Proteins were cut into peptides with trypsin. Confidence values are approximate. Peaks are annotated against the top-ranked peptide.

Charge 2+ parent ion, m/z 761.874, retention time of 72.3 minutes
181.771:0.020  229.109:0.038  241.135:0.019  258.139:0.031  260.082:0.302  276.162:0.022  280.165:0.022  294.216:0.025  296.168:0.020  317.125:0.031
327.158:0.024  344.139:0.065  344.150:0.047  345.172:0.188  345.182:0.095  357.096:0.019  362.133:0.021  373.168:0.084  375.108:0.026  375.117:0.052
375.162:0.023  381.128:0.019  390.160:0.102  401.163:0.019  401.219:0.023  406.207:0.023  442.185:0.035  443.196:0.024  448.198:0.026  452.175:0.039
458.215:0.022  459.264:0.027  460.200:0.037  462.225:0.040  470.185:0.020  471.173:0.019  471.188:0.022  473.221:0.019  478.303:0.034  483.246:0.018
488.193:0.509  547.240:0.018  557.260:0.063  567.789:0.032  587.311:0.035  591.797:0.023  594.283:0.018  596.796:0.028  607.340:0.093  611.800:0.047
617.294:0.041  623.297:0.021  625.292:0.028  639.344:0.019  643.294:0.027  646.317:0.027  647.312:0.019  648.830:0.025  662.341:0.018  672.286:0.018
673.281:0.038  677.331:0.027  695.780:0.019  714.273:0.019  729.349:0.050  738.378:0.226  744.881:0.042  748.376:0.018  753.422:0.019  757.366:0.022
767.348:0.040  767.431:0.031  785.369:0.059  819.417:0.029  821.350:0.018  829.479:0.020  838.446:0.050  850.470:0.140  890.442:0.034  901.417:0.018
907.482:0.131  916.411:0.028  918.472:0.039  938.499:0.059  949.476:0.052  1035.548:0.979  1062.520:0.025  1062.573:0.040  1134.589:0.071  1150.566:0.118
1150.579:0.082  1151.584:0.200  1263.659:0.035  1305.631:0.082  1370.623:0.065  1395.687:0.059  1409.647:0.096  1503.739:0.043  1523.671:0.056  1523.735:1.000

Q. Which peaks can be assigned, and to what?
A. 478.303 = y4, 607.340 = y5 +E, 738.378 = y6 +M, 938.499 = y8 +SI, 1035.548 = y9 +P, 1150.579 = y10 +D, 1263.659 = y11 +I, 373.168 = b4, 488.193 = b5 +D, 672.286 = b7 +PS, 785.369 = b8 +I, 916.411 = b9 +M, 470.185 = b5-H2O, 767.348 = b8-H2O, 460.200 = a5, 757.366 = a8, 401.163 = int. GDID

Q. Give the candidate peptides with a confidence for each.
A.
#1 SGDIDPSIMEFIAK [99%]

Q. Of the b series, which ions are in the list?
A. b4, b5, b7, b8 and b9.

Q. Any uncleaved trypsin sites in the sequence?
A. No.

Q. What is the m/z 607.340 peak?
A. m/z 607.340 is y5: the last 5 residues (EFIAK), charge 1+.